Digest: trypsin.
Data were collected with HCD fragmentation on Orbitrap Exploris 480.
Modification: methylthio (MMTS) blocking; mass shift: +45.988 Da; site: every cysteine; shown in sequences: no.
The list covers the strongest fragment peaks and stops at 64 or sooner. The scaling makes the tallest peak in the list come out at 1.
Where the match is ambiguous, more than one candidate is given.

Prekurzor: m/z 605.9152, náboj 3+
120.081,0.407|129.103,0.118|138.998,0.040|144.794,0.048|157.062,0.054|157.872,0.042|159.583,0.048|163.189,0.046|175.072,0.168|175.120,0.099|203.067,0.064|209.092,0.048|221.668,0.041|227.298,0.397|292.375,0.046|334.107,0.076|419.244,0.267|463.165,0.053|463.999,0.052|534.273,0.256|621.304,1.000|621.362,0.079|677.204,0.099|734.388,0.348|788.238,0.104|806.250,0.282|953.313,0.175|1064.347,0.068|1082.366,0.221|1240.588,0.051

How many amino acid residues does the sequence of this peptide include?
A total of 15 residues.

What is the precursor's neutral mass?
Multiplying (m/z − 1.00728) by 3 gives a neutral mass of 1814.724 Da.

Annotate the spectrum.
{"y1 +R": 175.120, "y3 +ML": 419.244, "y4 +D": 534.273, "y5 +S": 621.304, "y6 +I": 734.388, "y10": 1240.588, "b2 +DS": 203.067, "b6": 677.204, "b7 +E": 806.250, "b8 +F": 953.313, "b9 +E": 1082.366, "b7-H2O": 788.238, "b9-H2O": 1064.347, "a2": 175.072, "SDM internal": 334.107, "Imm-F": 120.081}

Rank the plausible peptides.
{"DSSCHTEFEISDMLR": "confident"}

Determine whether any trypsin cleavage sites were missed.
None were missed.

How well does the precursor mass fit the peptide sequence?
m/z calculated: 605.9164. Resulting error: -2.0 ppm.

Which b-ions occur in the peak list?
b2, b6, b7, b8 and b9.